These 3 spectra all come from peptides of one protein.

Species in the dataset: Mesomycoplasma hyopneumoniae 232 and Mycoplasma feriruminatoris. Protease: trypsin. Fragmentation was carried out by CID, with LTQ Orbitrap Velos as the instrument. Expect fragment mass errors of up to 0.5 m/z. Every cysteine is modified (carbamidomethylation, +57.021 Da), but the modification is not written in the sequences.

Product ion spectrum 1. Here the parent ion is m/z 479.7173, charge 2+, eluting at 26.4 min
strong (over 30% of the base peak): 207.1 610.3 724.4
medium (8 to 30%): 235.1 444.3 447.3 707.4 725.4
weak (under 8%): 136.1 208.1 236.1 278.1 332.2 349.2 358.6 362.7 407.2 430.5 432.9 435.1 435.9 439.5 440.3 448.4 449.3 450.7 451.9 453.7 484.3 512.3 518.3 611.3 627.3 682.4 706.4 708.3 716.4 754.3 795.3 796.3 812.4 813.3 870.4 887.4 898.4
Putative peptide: AYNYDGQK - 0.99
Ion assignments: 724.4 y6, 207.1 a2, 610.3 y5, 725.4 y6 M+1, 235.1 b2, 444.3 y7++, 447.3 y4, 707.4 y6-NH3, 611.3 y5 M+1, 349.2 b3, 448.4 y4 M+1, 136.1 immonium Y, 627.3 b5, 362.7 y6++, 708.3 y6-NH3 M+1, 795.3 b7-NH3, 512.3 b4, 812.4 b7

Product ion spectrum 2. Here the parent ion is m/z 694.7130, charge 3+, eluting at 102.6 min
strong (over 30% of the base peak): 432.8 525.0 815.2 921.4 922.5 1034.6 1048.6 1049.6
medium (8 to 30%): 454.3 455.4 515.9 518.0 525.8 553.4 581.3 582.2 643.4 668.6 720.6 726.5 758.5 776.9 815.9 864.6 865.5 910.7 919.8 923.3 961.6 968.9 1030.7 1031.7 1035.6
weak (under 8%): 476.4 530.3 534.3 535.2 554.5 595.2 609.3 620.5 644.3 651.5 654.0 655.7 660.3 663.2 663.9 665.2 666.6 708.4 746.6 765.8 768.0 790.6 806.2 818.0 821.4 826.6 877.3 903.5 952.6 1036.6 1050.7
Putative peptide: MIDAVIDYLPSPVDVPPIK - 0.99
Ion assignments: 525.0 y10++, 1048.6 y10, 921.4 b8, 815.2 b15++, 1049.6 y10 M+1, 432.8 y8++, 1034.6 b9, 922.5 b8 M+1, 454.3 y4, 1035.6 b9 M+1, 968.9 b18++, 864.6 y8, 720.6 y13++, 643.4 b6, 919.8 y17++, 910.7 y17-H2O++, 518.0 b9++, 581.3 y11++, 758.5 b7, 553.4 y5, 776.9 y14++, 455.4 y4 M+1, 865.5 y8 M+1, 668.6 y6, 476.4 y9++, 530.3 b5, 826.6 y15++, 644.3 b6 M+1, 554.5 y5 M+1, 663.2 y12++

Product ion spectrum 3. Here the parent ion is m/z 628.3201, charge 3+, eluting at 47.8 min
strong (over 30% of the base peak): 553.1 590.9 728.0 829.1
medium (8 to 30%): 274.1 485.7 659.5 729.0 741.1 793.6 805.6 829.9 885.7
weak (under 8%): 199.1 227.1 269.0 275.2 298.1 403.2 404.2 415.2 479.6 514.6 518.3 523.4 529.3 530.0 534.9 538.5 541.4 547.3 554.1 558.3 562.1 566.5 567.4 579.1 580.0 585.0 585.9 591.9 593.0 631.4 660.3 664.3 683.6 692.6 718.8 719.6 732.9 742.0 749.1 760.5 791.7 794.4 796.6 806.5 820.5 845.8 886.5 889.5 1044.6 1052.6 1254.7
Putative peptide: ILAMHANSREEIDEVR - 0.99
Ion assignments: 829.1 y14++, 728.0 y12++, 553.1 y14+++ or b10-H2O++, 590.9 y15+++, 793.6 y13++, 659.5 y11++, 805.6 b14++, 485.7 y12+++, 741.1 b13++, 274.1 y2, 885.7 y15++, 529.3 y13+++, 403.2 y3, 199.1 a2, 227.1 b2, 298.1 b3, 404.2 y3 M+1

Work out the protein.
Elongation factor G (fusA, Q601W8, Mesomycoplasma hyopneumoniae).

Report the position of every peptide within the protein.
AYNYDGQK (183-190), MIDAVIDYLPSPVDVPPIK (270-288), ILAMHANSREEIDEVR (352-367).

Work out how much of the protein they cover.
Out of 694 residues, 43; that is 6%.